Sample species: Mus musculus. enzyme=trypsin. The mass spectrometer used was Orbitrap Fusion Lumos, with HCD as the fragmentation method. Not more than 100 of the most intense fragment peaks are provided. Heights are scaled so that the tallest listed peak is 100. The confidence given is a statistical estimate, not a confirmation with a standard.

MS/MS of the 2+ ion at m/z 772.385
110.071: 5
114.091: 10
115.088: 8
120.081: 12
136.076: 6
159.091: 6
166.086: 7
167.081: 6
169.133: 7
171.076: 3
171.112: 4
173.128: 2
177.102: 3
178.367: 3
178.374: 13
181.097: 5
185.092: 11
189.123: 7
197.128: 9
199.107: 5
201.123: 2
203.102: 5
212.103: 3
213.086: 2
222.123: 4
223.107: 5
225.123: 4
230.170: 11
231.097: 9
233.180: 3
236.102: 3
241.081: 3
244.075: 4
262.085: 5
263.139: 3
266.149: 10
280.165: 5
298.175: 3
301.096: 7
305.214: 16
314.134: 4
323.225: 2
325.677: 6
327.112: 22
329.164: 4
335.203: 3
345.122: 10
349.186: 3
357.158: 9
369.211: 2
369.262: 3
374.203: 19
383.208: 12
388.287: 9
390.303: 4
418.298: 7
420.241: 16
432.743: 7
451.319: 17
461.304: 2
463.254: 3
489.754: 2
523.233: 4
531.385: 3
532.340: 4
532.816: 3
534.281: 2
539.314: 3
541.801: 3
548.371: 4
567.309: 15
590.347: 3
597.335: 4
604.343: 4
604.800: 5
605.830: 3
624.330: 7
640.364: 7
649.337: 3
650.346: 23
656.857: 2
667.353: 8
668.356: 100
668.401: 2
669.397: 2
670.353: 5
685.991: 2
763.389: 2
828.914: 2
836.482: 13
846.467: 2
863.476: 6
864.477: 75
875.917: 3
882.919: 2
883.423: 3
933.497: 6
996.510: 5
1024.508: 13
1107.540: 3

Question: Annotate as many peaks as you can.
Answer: y2 +LG at 189.123; b1 +(+304.21)-D at 420.241; b2 +F at 567.309; b3 +T at 668.356; b5 +PV at 864.477; b6 +C(+57.02) at 1024.508; y2-H2O at 171.112; b3-H2O at 650.346; b5-H2O at 846.467; b7-H2O at 1107.540; a2 at 539.314; a3 at 640.364; a5 at 836.482; a6 at 996.510; internal-TPV-H2O at 280.165; internal-TPV at 298.175; internal-PVC(+57.02) at 357.158; Imm-F at 120.081; whole tag at 305.214

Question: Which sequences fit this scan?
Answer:
- (+304.21)-DFTPVC(+57.02)TTELG, 99%

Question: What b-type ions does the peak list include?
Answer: b1, b2, b3, b5 and b6.